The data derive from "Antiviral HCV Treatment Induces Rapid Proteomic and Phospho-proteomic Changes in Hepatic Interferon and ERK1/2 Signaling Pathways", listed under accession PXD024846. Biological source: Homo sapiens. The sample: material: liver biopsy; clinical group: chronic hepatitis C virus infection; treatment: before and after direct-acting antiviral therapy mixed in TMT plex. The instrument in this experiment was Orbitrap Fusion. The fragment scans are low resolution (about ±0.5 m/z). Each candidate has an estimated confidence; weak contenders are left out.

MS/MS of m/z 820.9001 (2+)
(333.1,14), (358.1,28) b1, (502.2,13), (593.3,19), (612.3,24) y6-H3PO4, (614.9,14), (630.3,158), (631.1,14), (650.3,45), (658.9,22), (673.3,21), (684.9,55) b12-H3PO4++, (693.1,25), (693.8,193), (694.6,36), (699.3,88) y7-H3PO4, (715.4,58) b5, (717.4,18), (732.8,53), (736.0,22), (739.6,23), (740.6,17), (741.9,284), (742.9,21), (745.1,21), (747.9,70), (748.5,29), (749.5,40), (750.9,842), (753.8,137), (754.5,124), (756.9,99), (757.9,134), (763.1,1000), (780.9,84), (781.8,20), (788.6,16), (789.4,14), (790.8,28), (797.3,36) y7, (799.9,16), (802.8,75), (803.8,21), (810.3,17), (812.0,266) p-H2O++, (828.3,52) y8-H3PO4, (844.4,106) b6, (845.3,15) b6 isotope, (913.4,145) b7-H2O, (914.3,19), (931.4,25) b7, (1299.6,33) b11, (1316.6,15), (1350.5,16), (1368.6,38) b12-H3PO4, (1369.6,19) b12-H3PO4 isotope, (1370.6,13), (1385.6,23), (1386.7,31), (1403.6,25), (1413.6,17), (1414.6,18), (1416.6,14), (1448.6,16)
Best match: [+229.1629]-QGSGRESPSLAS[+79.9663]R
Match confidence: 90%
Modifications: a TMT 6/10/11-plex tag on the N-terminus and phosphorylation on S12
Formula: C60[13C]4H111N21[15N]O26P
Calculated mass: 1639.7882 Da
Precursor error: -1.6 ppm
Species: Homo sapiens
Order taken from the database: G2-R5, P8-A11, S12-R13